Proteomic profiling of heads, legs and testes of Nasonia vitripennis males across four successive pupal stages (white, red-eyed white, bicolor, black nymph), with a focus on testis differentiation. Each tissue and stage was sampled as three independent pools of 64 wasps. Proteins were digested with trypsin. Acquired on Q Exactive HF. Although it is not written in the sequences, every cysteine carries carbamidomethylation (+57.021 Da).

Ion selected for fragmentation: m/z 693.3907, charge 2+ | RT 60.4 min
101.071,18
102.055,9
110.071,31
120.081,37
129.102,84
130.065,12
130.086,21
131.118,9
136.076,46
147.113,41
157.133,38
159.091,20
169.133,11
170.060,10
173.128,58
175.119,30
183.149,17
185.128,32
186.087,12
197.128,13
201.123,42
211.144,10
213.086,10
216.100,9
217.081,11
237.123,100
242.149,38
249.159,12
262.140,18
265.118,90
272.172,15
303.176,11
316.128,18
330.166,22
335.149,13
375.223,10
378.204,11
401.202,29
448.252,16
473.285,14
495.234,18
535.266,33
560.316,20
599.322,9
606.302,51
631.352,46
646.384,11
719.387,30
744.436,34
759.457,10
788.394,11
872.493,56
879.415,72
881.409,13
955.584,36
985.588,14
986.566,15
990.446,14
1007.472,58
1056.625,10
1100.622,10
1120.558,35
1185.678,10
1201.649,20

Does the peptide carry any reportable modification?
Negative.

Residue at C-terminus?
Residue: arginine (R).

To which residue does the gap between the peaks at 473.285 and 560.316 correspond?
Between the peaks lies a gap of 87.031, matching serine (S), for which the residue mass is 87.032.

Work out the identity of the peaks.
872.493 y8
631.352 y6
157.133 a2
744.436 y7
185.128 b2
175.119 y1
401.202 b4
330.166 ITD internal
560.316 y5
1201.649 y11
101.071 imm. Q
473.285 y4
985.588 y9
303.176 y2

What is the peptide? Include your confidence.
AITDIQIASGIQR
Est. probability: 99%
Likely interfering peptide: TYIQCIASICR (2+), giving b2 265.118, y2 335.149, b3 378.204, y4 535.266, y5 606.302, y6 719.387, y7 879.415, y8 1007.472, y9 1120.558